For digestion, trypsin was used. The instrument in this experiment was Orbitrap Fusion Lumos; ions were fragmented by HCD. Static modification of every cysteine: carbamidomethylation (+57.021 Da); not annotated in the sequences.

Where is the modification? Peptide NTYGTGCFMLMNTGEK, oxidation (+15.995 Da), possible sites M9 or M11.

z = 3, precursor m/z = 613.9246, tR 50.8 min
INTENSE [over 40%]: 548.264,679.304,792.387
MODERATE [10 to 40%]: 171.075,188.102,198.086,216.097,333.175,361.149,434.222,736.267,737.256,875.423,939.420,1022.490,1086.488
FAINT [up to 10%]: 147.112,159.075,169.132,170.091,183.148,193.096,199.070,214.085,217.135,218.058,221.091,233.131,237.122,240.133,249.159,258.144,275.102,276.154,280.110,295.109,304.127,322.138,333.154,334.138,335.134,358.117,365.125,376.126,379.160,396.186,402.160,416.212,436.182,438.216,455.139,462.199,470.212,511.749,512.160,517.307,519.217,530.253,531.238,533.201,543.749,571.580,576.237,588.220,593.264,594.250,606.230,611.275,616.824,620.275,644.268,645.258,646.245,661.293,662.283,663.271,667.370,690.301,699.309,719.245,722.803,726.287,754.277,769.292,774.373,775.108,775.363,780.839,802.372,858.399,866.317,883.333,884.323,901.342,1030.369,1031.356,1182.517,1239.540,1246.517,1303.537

The modification must be on M9, not on M11, to fit y6 at 679.304 and y7 at 792.387. The answer is M9, corresponding to NTYGTGCFM[+15.9949]LMNTGEK.

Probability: 0.99
Assignments:
m/z 147.11: y1
m/z 159.08: int GT
m/z 188.10: a2
m/z 193.10: int YG-CO
m/z 198.09: b2-H2O
m/z 199.07: b2-NH3
m/z 216.10: b2
m/z 218.06: int GC
m/z 221.09: int YG
m/z 258.14: y2-H2O
m/z 276.15: y2
m/z 295.11: int FM[+15.9949]
m/z 304.13: int TYG-H2O
m/z 322.14: int TYG
m/z 333.18: y3
m/z 361.15: b3-H2O
m/z 365.13: int GCF
m/z 376.13: int GTGC
m/z 379.16: b3
m/z 402.16: int NTGE
m/z 416.21: y4-H2O
m/z 434.22: y4
m/z 436.18: b4
m/z 438.22: y8-CH4SO(2+)
m/z 455.14: int CFM[+15.9949]
m/z 470.21: y8(2+)
m/z 511.75: y9-CH4SO(2+)
m/z 512.16: int GCFM[+15.9949]
m/z 519.22: b5-H2O
m/z 530.25: y5-H2O
m/z 531.24: y5-NH3
m/z 543.75: y9(2+)
m/z 548.26: y5
m/z 576.24: b6-H2O
m/z 594.25: b6
m/z 661.29: y6-H2O
m/z 662.28: y6-NH3
m/z 679.30: y6
m/z 726.29: a7
m/z 736.27: b7-H2O
m/z 737.26: b7-NH3
m/z 754.28: b7
m/z 774.37: y7-H2O
m/z 775.36: y7-NH3
m/z 792.39: y7
m/z 875.42: y8-CH4SO
m/z 883.33: b8-H2O
m/z 884.32: b8-NH3
m/z 901.34: b8
m/z 939.42: y8
m/z 1022.49: y9-CH4SO
m/z 1030.37: b9-H2O
m/z 1031.36: b9-NH3
m/z 1086.49: y9
m/z 1182.52: y10-CH4SO
m/z 1239.54: y11-CH4SO
m/z 1246.52: y10
m/z 1303.54: y11